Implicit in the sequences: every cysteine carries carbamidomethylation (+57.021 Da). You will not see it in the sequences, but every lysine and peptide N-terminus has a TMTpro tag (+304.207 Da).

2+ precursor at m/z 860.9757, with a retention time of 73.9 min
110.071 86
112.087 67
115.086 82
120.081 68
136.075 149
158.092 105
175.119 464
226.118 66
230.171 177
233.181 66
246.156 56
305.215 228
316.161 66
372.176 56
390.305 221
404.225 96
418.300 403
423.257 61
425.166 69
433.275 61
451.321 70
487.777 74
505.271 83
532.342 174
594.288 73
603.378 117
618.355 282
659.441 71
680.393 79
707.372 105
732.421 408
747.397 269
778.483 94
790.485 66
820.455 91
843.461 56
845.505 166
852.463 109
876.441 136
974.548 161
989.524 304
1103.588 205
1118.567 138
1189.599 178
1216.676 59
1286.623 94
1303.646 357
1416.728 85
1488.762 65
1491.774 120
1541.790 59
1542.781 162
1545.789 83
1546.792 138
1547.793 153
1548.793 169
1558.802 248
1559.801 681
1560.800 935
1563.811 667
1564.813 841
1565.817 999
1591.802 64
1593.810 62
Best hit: LNAEIEELTASAR
Confidence: almost certain
Other possibilities: none
PTMs: only the fixed ones
Calculated mass: 1719.9328 Da
Matched intensity: 41%
Cleavages seen: 11 of 12
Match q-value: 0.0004
Peaks accounted for:
y_1 175.119
y_2 246.156
y_4 404.225
y_5 505.271
y_6 618.355
y_7 747.397
y_8 876.441
y_9 989.524
y_10 1118.567
y_11 1189.599
y_12 1303.646
b_1 418.300
b_2 532.342
b_3 603.378
b_4 732.421
b_5 845.505
b_6 974.548
b_7 1103.588
b_8 1216.676
y_1-NH3 158.092
y_3-NH3 316.161
y_12-NH3 1286.623
a_1 390.305
prec-NH3 2+ 852.463
internal-EIE 372.176
immonium R-NH3 112.087
cleaved tag 305.215

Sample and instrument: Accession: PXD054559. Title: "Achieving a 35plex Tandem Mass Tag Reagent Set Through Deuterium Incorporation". Derived from Homo sapiens. The study extends TMTpro isobaric tagging to a 35-plex set by adding deuterium-containing reporter variants, normalising non-deuterated and deuterated channels as separate sub-plexes joined by a bridge channel. The approach was applied to compare protein expression between human cell lines and to a cysteine chemoproteomics experiment for compounds binding Pin1 cysteine-113. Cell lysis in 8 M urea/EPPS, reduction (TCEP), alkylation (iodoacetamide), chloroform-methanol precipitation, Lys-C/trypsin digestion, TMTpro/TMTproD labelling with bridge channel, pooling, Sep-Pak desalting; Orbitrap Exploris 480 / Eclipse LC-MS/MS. The sample: material: cells. Digestion was done with trypsin. Peptide fragmentation: HCD.